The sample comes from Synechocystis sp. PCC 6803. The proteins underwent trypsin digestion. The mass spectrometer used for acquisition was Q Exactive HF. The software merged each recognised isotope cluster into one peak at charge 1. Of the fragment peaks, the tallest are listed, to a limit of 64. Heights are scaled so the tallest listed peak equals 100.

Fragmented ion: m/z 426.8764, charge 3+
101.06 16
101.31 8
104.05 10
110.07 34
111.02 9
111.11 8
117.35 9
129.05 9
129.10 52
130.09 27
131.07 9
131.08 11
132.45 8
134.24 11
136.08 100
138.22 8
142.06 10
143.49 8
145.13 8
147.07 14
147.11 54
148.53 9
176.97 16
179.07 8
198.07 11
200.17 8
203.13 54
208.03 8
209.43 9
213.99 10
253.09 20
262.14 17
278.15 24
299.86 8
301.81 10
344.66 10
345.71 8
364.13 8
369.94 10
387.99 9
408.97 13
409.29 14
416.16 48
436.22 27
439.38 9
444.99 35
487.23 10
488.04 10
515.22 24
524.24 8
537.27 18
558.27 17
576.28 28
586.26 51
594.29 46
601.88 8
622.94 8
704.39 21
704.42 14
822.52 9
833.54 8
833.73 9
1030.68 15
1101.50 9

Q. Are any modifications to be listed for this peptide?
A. No modifications to list.

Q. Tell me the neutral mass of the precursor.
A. 1277.607 Da, i.e. (m/z − 1.00728) × 3.

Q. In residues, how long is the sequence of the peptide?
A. Its length is 12 residues.

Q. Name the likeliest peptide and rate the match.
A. YDHVAVGTGTMK, near certain, 99%

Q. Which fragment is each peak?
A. {"136.08": "Imm-Y", "147.11": "y1", "129.10": "y1-H2O", "586.26": "b5", "416.16": "b3", "594.29": "y6", "110.07": "Imm-H", "576.28": "y6-H2O", "130.09": "y1-NH3", "436.22": "y4", "515.22": "b4", "278.15": "y2", "253.09": "DH internal", "537.27": "y5", "558.27": "a5", "487.23": "a4", "104.05": "Imm-M"}

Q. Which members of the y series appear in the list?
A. y1, y2, y4, y5 and y6.

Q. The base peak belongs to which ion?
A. Peak at m/z 136.08, assigned Imm-Y: the immonium ion of tyrosine.